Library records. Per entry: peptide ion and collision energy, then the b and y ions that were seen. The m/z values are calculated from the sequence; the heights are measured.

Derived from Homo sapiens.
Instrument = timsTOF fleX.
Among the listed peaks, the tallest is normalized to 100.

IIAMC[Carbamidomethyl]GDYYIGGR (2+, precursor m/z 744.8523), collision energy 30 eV
289.162(100) "y3+"
565.309(87) "y5+"
298.213(84) "b3+"
1191.492(60) "y10+"
1262.529(50) "y11+"
728.373(37) "y6+"
1060.452(35) "y9+"
900.421(24) "y8+"

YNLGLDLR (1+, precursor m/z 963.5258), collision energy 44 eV
288.203(100) "y2+"
448.219(35) "b4+"
516.314(28) "y4+"
789.414(21) "b7+"
800.462(13) "y7+"

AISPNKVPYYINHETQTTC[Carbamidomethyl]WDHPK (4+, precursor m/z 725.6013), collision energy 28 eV
1029.518(100) "b18++"
710.420(64) "b7+"
965.431(49) "y15++"
842.361(46) "y6+"
496.251(32) "y4+"
1133.599(28) "b10+"
682.331(22) "y5+"
1095.489(21) "y17++"
970.536(20) "b9+"

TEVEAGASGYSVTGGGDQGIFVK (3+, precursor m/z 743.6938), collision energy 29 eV
1078.553(100) "y11+"
530.246(95) "b5+"
658.304(77) "b7+"
489.256(65) "y10++"
920.484(60) "y9+"
965.421(57) "b10+"
977.505(47) "y10+"
1052.453(46) "b11+"
863.462(41) "y8+"
1177.621(31) "y12+"
393.250(26) "y3+"
231.098(12) "b2+"

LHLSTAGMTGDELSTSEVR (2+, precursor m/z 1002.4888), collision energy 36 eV
791.426(100) "y7+"
552.314(94) "b5+"
811.413(93) "b8+"
920.468(85) "y8+"
591.310(66) "y5+"
678.342(55) "y6+"
623.351(15) "b6+"

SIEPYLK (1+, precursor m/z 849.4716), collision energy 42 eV
520.313(100) "y4+"
423.260(45) "y3+"
330.166(39) "b3+"
427.219(34) "b4+"
703.366(33) "b6+"
260.197(32) "y2+"
590.282(24) "b5+"
649.356(20) "y5+"

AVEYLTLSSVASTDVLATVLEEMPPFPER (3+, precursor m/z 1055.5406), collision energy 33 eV
371.698(100) "y6++"
1016.009(100) "y18++"
1051.527(88) "y19++"
1063.567(88) "b10+"
742.388(58) "y6+"
790.435(55) "b7+"

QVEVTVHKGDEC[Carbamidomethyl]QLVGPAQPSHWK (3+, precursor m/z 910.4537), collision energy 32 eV
861.928(100) "b15++"
1251.613(89) "y22++"
853.432(83) "y7+"
654.336(80) "y5+"
793.420(80) "b7+"
557.283(76) "y4+"
950.484(31) "y8+"
1219.658(29) "y11+"
1007.506(16) "y9+"

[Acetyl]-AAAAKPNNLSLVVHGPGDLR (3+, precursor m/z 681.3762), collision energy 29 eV
877.963(100) "b18++"
447.246(71) "b9++"
794.434(64) "y15++"
557.304(58) "y5+"
376.196(50) "y7++"
614.326(43) "y6+"
390.704(39) "b8++"
646.372(39) "b13++"
288.203(37) "y2+"
714.902(37) "b14++"
596.838(36) "b12++"
425.730(36) "y8++"
475.264(36) "y9++"
256.129(33) "b3+"
751.385(29) "y7+"
455.261(28) "b5+"
1192.668(28) "b12+"
575.322(25) "y11++"
490.762(24) "b10++"
1149.637(23) "y11+"
894.000(22) "y17++"
858.481(22) "y16++"
850.453(20) "y8+"
934.505(19) "b19++"
780.400(16) "b8+"
949.521(16) "y9+"
1093.600(14) "b11+"
552.314(9) "b6+"
929.518(8) "y18++"
1291.737(5) "b13+"

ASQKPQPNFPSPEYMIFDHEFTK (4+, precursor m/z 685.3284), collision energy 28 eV
870.901(100) "y14++"
426.222(65) "b8++"
640.341(64) "b6+"
998.505(49) "b9+"
499.756(48) "b9++"
462.217(46) "y7++"
822.374(38) "y13++"
944.435(37) "y15++"
851.898(36) "b15++"
665.810(35) "y10++"
778.858(33) "y12++"
1001.456(32) "y16++"
851.437(32) "b8+"
1049.983(29) "y17++"
331.169(28) "y5++"
584.279(27) "y9++"
776.357(24) "y6+"
640.325(22) "b12++"
923.426(22) "y7+"
1036.510(20) "y8+"
661.330(19) "y5+"
1039.488(19) "b18++"
548.283(18) "b10++"
1182.590(9) "b11+"
1330.614(8) "y10+"
1167.550(4) "y9+"

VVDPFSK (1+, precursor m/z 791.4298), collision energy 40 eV
478.266(100) "y4+"
314.171(41) "b3+"
381.213(41) "y3+"
593.293(27) "y5+"
645.324(27) "b6+"
411.224(25) "b4+"
558.292(5) "b5+"

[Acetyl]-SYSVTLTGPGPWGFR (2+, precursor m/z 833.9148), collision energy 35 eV
873.437(100) "y8+"
816.415(83) "y7+"
580.261(82) "b5+"
1188.616(71) "y11+"
479.214(68) "b4+"
693.345(66) "b6+"
794.393(54) "b7+"
380.145(48) "b3+"
974.484(46) "y9+"
1087.568(34) "y10+"
322.187(31) "y2+"
719.362(31) "y6+"
662.341(31) "y5+"
1374.716(22) "y13+"
379.209(18) "y3+"
1287.684(5) "y12+"